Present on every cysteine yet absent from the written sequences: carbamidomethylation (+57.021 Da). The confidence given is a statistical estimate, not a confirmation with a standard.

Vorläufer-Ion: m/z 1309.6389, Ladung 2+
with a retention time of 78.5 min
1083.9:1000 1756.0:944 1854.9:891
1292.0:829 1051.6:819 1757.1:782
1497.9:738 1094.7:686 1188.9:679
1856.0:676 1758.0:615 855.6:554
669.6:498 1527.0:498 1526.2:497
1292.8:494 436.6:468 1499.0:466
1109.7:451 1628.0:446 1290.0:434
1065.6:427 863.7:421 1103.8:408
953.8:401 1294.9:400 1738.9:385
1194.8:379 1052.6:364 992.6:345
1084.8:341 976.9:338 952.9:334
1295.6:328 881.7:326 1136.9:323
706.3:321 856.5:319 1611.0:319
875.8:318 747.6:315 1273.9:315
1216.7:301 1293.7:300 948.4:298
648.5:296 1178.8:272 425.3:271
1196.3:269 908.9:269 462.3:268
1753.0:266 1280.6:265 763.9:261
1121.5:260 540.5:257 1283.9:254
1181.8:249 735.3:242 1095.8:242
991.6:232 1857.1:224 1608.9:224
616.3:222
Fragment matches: 735.3: y6, 1051.6: y9, 1497.9: y13, 1756.0: y15, 1854.9: y16, 1083.9: y19^2, 1188.9: y21^2, 863.7: b8, 992.6: b9, 1121.5: b10, 1178.8: b11, 1608.9: y14-H2O, 747.6: b7-NH3, 1103.8: b10-H2O, 1753.0: b16-NH3, 425.3: a4, 1052.6: y9 iso1, 1499.0: y13 iso1, 1757.1: y15 iso1, 1856.0: y16 iso1
Best match: QNPIPTIVEEGEPYTTNEQMVTK (confidence 0.90)
Modifications: none
Elemental formula: C113H180N28O41S
Monoisotopic mass: 2617.2581 Da
Mass error: +1.9 ppm
Share of listed intensity explained: 39%
Bond coverage: 9 of 22
From protein: General secretion pathway protein D (gspD, Q1D9E0)
Residues: 151-173
Protein's organism: Myxococcus xanthus
Neutral mass: 2617.263 Da
Order taken from the database: Q1-N2, P3-I4, P5-I7, E12-Y14, T15-N17, E18-K23

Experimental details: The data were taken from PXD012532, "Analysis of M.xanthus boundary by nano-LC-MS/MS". The sample is from Myxococcus xanthus DK 1622. Sample details: strain: DK1622; material: colony cells from interaction zone; medium: CTT agar (1.5%); pairing: wild type with wild type (non-boundary); genotype: wild type. The peptides result from digestion with trypsin. Instrument and fragmentation method: LTQ Orbitrap Velos, CID. Fragments were measured at unit resolution, so match them within 0.5 m/z.